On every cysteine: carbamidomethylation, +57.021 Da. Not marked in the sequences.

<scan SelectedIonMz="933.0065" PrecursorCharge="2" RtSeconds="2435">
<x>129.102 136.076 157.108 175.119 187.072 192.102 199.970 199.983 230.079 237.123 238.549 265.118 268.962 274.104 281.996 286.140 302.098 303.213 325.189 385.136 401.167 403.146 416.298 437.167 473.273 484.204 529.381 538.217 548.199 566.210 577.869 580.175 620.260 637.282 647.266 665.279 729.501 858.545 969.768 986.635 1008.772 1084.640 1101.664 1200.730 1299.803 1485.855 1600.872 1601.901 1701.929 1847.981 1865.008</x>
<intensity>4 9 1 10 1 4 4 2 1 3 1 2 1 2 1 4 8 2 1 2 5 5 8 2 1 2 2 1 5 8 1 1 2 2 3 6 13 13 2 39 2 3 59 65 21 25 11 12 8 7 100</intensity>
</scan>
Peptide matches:
1. YTDGEVVDKESLILKR: 0.99
Modified residues: none
Elemental formula: C82H137N21O28
Monoisotopic mass: 1863.9942 Da
Error: +2.3 ppm
Matched intensity: 89%
Bond coverage: 14 of 15
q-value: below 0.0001
From protein: Large ribosomal subunit protein uL15 (rplO, A0A0B7GXM8)
Peak assignments:
136.076 imm(Y)
157.108 y1-H2O
175.119 y1
187.072 internal-GE
237.123 a2
265.118 b2
274.104 internal-TDG
286.140 internal-GEV
302.098 internal-DGE
303.213 y2
401.167 internal-DGEV
403.146 internal-TDGE
416.298 y3
437.167 b4
529.381 y4
538.217 a5
548.199 b5-H2O
566.210 b5
637.282 a6
647.266 b6-H2O
665.279 b6
729.501 y6
858.545 y7
986.635 y8
1084.640 y9-NH3
1101.664 y9
1200.730 y10
1299.803 y11
1485.855 y13
1600.872 y14
1701.929 y15
1865.008 precursor

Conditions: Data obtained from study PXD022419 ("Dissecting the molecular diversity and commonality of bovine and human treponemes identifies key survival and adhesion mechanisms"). Sample conditions: organism: Treponema phagedenis; material: cell pellet. The proteins were cleaved with trypsin. MS used: Q Exactive.